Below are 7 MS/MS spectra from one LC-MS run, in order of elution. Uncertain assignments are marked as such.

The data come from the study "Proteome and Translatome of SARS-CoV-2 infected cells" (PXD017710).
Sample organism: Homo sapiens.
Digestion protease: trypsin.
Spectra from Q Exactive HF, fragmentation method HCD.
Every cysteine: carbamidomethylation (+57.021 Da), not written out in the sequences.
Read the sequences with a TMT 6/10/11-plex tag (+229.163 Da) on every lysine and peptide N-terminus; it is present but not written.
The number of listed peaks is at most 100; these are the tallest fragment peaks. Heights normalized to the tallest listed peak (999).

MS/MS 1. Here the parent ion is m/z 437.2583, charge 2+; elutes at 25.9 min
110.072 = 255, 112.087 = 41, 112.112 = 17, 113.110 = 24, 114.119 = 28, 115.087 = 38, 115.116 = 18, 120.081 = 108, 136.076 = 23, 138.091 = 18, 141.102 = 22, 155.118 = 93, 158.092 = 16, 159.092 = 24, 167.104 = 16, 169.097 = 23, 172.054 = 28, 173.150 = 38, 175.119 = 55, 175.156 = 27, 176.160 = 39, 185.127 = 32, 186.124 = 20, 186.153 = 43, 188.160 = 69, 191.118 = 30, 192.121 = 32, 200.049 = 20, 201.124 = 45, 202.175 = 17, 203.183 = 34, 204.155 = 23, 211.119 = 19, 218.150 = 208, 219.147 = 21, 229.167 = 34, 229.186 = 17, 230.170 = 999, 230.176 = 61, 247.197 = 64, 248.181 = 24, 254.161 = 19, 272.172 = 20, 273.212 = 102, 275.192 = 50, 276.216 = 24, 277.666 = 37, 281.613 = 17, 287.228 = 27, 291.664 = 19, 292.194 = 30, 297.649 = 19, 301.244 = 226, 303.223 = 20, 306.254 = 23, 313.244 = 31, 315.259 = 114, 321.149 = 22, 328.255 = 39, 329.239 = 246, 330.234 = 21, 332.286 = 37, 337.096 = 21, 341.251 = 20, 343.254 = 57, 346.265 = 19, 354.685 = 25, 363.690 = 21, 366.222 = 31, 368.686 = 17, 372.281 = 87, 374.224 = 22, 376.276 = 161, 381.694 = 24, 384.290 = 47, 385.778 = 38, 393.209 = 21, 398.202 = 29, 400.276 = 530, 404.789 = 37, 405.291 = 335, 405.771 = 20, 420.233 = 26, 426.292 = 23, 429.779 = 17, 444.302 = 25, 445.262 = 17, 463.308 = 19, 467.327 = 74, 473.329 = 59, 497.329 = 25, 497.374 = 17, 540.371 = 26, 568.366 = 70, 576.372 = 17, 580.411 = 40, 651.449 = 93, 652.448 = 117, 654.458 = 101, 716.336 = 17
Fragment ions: nothing assigned
Shortlist: unidentified

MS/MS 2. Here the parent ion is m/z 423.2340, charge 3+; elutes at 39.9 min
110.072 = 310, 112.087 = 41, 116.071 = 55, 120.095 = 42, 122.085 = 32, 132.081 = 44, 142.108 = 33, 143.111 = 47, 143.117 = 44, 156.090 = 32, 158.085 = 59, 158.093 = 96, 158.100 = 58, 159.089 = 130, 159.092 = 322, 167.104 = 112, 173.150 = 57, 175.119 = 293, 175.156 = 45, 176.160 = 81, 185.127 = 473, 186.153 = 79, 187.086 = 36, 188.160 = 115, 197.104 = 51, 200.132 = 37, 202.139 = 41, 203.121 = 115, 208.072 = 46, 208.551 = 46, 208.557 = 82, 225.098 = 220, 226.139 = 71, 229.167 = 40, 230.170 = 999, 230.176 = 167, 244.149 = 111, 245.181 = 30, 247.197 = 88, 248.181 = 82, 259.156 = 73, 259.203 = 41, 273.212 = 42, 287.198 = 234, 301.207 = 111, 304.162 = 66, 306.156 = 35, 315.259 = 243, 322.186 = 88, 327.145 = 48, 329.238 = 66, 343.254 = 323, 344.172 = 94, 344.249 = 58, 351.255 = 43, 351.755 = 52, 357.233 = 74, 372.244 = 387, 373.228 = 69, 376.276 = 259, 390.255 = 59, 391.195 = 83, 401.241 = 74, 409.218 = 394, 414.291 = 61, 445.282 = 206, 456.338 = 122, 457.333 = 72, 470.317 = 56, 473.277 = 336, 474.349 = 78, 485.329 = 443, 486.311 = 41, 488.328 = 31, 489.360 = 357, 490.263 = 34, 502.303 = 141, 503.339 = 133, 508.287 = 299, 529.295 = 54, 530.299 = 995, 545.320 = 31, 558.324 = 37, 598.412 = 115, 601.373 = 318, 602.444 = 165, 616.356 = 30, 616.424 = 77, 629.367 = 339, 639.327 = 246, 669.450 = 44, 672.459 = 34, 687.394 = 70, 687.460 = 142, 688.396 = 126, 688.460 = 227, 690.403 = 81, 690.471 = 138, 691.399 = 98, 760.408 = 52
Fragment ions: nothing assigned
Shortlist: no reliable match

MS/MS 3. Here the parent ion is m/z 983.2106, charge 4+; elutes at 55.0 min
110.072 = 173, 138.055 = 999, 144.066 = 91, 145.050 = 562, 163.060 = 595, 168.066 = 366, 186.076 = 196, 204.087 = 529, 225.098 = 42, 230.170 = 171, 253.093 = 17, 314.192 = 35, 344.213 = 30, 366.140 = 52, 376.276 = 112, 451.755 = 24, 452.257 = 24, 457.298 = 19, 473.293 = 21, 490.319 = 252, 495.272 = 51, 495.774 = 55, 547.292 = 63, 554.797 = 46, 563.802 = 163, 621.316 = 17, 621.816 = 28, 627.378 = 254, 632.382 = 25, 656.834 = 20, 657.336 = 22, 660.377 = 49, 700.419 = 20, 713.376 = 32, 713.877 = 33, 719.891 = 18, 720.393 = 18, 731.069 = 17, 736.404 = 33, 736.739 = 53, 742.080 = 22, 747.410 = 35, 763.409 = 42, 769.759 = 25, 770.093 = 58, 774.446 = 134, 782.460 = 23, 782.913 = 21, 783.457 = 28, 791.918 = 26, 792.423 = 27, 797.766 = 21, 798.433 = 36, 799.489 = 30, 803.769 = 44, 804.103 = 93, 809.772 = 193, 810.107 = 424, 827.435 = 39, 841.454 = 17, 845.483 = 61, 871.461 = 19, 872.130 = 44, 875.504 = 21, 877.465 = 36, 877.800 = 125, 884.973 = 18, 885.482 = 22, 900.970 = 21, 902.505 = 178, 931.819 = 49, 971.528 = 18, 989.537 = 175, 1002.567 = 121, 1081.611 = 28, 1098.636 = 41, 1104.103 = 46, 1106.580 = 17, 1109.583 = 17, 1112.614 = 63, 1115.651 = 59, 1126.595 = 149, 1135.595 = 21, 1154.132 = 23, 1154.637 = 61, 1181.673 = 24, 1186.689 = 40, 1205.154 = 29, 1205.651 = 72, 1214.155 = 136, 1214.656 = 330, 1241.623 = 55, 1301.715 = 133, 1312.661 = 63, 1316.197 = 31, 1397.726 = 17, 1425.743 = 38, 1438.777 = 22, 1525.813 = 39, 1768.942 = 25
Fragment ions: nothing assigned
Shortlist: none found

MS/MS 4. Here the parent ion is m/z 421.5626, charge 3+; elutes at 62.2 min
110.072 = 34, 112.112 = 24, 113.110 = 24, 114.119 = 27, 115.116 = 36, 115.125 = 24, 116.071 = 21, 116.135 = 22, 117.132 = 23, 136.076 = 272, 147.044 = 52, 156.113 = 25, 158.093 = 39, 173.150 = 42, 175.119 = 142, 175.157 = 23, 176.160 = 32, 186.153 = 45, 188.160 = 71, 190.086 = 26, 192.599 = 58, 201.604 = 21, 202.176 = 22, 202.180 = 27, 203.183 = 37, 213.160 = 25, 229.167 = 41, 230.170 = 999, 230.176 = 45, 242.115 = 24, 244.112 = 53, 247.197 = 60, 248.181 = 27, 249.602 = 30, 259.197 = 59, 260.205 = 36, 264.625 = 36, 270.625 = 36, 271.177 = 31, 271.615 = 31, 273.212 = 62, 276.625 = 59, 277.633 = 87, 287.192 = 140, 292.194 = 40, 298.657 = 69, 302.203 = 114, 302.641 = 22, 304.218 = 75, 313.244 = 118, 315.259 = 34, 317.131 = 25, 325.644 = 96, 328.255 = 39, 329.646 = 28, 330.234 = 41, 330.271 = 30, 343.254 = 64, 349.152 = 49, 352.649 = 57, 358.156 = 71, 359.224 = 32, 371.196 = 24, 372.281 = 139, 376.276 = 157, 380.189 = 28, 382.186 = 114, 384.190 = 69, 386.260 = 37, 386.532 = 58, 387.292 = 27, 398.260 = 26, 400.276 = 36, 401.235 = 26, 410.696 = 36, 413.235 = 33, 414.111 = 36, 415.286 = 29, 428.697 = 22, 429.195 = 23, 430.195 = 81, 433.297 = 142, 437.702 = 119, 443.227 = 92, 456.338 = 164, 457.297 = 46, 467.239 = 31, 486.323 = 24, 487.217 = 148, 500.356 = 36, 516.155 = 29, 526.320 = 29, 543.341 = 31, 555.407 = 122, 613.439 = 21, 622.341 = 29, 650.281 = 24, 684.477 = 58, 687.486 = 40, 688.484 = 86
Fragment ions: nothing assigned
Shortlist: unknown

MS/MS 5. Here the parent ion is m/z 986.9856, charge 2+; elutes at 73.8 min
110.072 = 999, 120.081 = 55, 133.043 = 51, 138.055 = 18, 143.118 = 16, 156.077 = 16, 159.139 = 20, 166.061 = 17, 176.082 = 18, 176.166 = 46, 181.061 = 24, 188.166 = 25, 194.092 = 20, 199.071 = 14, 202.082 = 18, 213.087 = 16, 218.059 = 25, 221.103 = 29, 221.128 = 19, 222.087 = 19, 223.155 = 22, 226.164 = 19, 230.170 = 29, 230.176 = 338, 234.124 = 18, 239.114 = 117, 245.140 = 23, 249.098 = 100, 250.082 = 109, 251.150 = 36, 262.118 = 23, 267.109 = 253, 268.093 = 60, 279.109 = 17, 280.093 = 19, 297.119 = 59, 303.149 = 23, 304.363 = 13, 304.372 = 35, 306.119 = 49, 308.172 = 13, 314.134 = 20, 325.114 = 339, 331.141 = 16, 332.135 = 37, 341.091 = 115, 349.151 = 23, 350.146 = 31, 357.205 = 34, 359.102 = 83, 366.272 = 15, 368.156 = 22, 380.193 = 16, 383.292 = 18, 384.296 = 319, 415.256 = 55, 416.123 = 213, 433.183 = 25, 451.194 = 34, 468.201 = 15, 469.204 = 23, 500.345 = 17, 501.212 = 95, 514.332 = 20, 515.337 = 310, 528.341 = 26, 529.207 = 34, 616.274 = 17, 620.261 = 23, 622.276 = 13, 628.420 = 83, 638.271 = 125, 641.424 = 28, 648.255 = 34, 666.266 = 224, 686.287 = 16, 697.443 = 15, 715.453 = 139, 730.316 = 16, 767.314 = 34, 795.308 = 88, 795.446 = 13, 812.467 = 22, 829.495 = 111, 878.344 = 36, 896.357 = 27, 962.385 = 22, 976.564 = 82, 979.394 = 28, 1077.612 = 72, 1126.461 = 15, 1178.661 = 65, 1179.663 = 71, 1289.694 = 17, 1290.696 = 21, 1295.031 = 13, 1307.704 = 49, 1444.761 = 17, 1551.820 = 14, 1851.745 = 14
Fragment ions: nothing assigned
Shortlist: unknown

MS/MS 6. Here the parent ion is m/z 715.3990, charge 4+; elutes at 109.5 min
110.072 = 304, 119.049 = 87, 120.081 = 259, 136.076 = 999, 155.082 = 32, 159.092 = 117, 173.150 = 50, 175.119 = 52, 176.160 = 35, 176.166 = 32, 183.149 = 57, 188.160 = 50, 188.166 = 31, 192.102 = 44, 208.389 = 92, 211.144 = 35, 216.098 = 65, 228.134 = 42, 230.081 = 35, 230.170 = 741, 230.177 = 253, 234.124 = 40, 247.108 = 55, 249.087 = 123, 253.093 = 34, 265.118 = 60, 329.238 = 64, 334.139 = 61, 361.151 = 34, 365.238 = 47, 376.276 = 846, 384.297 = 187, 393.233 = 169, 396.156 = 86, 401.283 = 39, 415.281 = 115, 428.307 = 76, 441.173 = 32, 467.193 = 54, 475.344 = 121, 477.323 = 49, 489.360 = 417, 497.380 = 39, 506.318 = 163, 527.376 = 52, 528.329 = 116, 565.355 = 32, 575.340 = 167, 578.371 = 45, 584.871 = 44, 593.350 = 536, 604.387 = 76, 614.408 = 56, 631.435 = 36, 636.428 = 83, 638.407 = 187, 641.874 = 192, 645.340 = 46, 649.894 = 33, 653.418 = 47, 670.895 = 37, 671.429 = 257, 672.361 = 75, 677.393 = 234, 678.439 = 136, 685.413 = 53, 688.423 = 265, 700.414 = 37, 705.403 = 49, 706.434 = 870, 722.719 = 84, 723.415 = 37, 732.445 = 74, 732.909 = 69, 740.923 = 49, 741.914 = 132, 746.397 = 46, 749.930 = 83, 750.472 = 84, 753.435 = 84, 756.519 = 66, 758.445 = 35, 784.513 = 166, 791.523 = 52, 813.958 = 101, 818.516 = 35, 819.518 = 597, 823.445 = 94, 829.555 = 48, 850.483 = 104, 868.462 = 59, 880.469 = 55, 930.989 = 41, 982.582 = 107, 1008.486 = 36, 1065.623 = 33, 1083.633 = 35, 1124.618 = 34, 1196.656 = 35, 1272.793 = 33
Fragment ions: nothing assigned
Shortlist: no confident match

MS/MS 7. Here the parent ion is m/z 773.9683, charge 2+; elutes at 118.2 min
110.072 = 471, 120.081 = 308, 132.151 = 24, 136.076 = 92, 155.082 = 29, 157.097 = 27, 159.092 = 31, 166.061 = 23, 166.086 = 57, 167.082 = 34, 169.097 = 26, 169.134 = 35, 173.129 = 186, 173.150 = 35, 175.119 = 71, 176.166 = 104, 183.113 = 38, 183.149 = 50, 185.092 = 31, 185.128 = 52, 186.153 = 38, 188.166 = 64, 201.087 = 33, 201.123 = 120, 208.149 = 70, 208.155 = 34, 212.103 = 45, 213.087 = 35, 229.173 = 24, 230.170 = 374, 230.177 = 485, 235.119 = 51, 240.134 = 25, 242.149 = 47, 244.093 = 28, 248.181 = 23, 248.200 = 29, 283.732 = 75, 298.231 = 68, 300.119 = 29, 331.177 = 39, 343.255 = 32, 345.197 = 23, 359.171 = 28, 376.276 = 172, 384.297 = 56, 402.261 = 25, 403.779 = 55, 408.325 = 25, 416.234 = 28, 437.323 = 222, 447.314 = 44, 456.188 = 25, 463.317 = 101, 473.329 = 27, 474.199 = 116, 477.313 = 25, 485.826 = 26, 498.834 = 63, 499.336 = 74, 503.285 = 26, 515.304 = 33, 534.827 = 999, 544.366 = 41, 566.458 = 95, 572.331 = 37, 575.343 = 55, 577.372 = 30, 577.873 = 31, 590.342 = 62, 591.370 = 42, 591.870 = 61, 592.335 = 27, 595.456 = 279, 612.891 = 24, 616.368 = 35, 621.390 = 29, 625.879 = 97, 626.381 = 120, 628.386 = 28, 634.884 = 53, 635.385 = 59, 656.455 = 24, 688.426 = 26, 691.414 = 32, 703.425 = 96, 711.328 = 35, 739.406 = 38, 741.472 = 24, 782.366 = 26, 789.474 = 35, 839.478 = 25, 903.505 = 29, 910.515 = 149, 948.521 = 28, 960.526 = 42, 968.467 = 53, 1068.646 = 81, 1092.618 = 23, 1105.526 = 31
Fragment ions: nothing assigned
Shortlist: unidentified